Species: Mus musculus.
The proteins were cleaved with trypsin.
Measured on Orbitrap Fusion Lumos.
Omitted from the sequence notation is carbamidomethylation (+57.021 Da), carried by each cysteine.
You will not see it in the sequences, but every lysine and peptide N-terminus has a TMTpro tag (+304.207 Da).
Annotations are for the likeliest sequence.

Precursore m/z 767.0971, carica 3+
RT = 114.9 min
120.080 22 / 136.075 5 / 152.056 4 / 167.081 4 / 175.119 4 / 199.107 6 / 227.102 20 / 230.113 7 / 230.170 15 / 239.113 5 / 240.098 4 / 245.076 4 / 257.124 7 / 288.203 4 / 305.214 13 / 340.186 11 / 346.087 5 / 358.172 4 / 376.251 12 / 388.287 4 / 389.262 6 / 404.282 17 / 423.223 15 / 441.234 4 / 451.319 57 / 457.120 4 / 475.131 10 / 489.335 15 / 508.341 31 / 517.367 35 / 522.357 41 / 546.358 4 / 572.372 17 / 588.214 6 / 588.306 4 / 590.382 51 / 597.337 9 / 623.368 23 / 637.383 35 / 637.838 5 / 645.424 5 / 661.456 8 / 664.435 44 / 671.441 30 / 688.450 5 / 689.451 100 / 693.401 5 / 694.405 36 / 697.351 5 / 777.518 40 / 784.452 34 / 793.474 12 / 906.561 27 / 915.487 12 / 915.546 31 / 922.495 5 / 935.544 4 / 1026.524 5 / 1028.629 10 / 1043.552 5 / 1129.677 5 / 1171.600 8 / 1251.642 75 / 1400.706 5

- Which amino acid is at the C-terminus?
  Residue: lysine (K).

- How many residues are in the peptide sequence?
  16 residues long.

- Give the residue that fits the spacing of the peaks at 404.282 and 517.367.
  The peaks are 113.085 apart, matching leucine or isoleucine (L/I) with residue mass 113.084.

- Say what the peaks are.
  * 451.319 = y1 +K
* 508.341 = y2 +G
* 623.368 = y3 +D
* 694.405 = y4 +A
* 793.474 = y5 +V
* 935.544 = y7 +AA
* 404.282 = b1 +V
* 517.367 = b2 +I
* 664.435 = b3 +F
* 777.518 = b4 +L
* 906.561 = b5 +E
* 1251.642 = b8 +DDD
* 245.076 = ED internal
* 346.087 = DDD internal
* 475.131 = EDDD internal
* 120.080 = imm(F)
* 305.214 = tag ion

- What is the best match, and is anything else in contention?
  1. VIFLEDDDIAAVADGK: secure

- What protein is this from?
  Glutamine--fructose-6-phosphate aminotransferase [isomerizing] 2 (Gfpt2, Q9Z2Z9), residues 274 to 289.

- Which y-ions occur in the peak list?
  y1, y2, y3, y4, y5 and y7.

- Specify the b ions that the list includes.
  b1, b2, b3, b4, b5 and b8.

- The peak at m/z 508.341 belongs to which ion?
  You are looking at y2 at m/z 508.341, which corresponds to the last 2 residues (GK), charge 1+.